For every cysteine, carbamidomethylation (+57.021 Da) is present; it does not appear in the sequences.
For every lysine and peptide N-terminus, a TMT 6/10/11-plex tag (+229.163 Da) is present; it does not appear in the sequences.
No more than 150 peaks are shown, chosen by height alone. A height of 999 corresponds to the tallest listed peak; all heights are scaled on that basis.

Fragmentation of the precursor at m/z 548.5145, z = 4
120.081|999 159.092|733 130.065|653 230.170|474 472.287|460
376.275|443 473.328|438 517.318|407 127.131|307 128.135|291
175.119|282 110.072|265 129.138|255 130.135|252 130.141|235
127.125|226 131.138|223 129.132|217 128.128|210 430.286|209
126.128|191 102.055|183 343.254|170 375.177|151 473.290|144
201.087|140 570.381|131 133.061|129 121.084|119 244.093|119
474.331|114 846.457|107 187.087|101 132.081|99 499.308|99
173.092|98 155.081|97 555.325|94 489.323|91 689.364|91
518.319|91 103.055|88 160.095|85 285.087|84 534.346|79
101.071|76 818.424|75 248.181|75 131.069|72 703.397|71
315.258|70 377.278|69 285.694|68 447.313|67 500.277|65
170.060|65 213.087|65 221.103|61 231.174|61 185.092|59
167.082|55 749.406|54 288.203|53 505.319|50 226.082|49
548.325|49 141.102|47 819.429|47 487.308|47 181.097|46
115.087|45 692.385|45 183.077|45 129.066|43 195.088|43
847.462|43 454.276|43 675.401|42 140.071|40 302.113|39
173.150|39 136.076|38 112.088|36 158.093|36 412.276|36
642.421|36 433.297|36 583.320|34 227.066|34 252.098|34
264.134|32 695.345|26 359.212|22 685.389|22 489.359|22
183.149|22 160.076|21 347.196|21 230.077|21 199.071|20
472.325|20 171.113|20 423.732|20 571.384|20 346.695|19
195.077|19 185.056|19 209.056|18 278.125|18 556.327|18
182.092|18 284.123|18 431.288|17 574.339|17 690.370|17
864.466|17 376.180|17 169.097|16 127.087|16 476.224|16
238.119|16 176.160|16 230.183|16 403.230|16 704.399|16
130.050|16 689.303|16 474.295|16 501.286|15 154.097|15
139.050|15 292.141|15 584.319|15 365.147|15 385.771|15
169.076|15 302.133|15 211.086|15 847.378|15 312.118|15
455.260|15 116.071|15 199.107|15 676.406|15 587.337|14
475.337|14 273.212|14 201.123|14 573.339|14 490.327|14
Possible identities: {"LSSWDQAETPGHT(ph)PSLR": "secure, 98%"}
PTMs: phosphorylation on T13 | Monoisotopic mass: 2190.0310 Da | Share of listed intensity explained: 53% | Source protein: Splicing factor 3B subunit 1 (SF3B1, O75533) | Species: Homo sapiens | Measured neutral mass: 2190.029 Da
Ion assignments:
mz,ion
159.092,imm W
230.170,whole tag
472.287,y4
517.318,b3
127.131,reporter
128.135,reporter
175.119,y1
110.072,imm H
129.138,reporter
130.135,reporter
130.141,reporter
127.125,reporter
131.138,reporter
129.132,reporter
128.128,reporter
430.286,b2
126.128,reporter
102.055,imm E
343.254,b1
473.290,y4 isotope
846.457,y8-H3PO4
499.308,b3-H2O
555.325,y5-H3PO4
489.323,a3
518.319,b3 isotope
160.095,imm W isotope
101.071,imm Q
818.424,b5
703.397,b4
315.258,a1
231.174,whole tag isotope
749.406,y7-H3PO4
288.203,y2
819.429,b5 isotope
692.385,y6-H3PO4
847.462,y8-H3PO4 isotope
454.276,y4-H2O
675.401,a4
112.088,imm R-NH3
158.093,y1-NH3
412.276,b2-H2O
685.389,b4-H2O
423.732,y8-H3PO4²⁺
346.695,y6-H3PO4²⁺
556.327,y5-H3PO4 isotope
284.123,AET-H2O internal
431.288,b2 isotope
704.399,b4 isotope
474.295,y4 2nd isotope
292.141,PGH internal
302.133,AET internal
847.378,y7
455.260,y4-NH3
676.406,a4 isotope
490.327,a3 isotope

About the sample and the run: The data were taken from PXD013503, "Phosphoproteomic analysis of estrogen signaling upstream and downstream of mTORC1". The sample analysed here came from Homo sapiens. Conditions of this sample: strain: MCF-7; material: cells; mixed conditions: estrogen; estrogen plus rapamycin. The instrument in this experiment was Q Exactive.